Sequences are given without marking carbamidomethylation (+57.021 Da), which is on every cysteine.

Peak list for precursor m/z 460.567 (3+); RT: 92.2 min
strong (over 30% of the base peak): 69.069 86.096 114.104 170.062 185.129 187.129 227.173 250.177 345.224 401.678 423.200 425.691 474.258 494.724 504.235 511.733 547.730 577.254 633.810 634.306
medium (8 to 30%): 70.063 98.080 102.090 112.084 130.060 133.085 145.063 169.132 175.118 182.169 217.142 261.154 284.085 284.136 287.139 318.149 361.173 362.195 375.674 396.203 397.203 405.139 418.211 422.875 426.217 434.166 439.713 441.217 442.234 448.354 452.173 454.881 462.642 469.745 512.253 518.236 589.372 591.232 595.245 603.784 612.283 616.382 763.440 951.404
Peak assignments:
m/z 175.118: y1 +R
m/z 345.224: y3 +GI
m/z 511.733: y8^2
m/z 577.254: y9^2 +M
m/z 633.810: y10^2 +L
m/z 227.173: b2 +IL
m/z 361.173: y6-18^2
m/z 454.881: prec-17^3
m/z 70.063: immonium P
m/z 86.096: immonium L/I
m/z 112.084: immonium R-17
Proposed peptide: ILMPWLNEGIR and a calcium ion in place of two protons (+37.947 Da), position not fixed by the fragments
Chance of being right: 90%
Next best: nothing close
Protein match: 3-hydroxyacyl-CoA dehydrogenase (hbd1, I3R4Q6) | Organism: Haloferax mediterranei | Neutral mass: 1378.679 Da

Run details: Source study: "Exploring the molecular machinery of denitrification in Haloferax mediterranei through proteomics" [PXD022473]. The sample was taken from Haloferax mediterranei ATCC 33500. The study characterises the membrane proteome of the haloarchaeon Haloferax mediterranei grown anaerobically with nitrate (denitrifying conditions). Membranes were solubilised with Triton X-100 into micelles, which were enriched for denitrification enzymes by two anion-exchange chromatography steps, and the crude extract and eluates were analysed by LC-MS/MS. Sample details: strain: R-4 (ATCC 33500); material: membrane fraction (detergent micelles); genotype: wild type; treatment: anaerobic with 50 mM nitrate (denitrifying); time: 6 days anaerobic incubation; medium: 20% salt water with 0.5% yeast extract; extract: Triton X-100 solubilised membrane proteins; method: reversed-phase peptide LC, positive ESI QTOF, Auto MS/MS. Peptides were produced with trypsin as the protease. Fragmentation method: CID.